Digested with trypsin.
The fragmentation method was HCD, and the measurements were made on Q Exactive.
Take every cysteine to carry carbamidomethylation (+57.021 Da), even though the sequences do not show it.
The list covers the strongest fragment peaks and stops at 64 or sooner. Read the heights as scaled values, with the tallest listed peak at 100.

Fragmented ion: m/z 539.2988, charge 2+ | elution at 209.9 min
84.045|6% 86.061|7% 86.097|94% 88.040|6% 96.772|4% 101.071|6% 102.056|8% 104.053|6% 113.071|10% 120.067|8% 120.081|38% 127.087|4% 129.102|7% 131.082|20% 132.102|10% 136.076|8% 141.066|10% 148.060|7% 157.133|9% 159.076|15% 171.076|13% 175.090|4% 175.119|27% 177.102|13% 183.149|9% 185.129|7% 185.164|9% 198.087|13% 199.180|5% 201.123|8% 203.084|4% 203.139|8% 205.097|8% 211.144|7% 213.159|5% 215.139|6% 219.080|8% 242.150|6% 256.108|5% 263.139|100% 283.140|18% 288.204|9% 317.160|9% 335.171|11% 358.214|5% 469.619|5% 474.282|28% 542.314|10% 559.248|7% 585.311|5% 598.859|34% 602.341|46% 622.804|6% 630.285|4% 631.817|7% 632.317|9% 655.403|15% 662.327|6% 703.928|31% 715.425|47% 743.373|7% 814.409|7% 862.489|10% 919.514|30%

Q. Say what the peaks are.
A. 175.119 -> y1 +R | 288.204 -> y2 +L | 474.282 -> y3 +W | 602.341 -> y4 +Q | 715.425 -> y5 +L | 358.214 -> y5^2 | 862.489 -> y6 +F | 919.514 -> y7 +G | 159.076 -> b2 +GT | 585.311 -> y4-17 | 141.066 -> b2-18 | 198.087 -> b3-18 | 131.082 -> a2 | 177.102 -> GF-28 internal | 205.097 -> GF internal | 242.150 -> LQ internal | 84.045 -> immonium Q-17 | 86.097 -> immonium L/I | 101.071 -> immonium Q | 120.081 -> immonium F

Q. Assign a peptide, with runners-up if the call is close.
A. GTGFLQWLR - confident

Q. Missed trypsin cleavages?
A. Zero missed sites.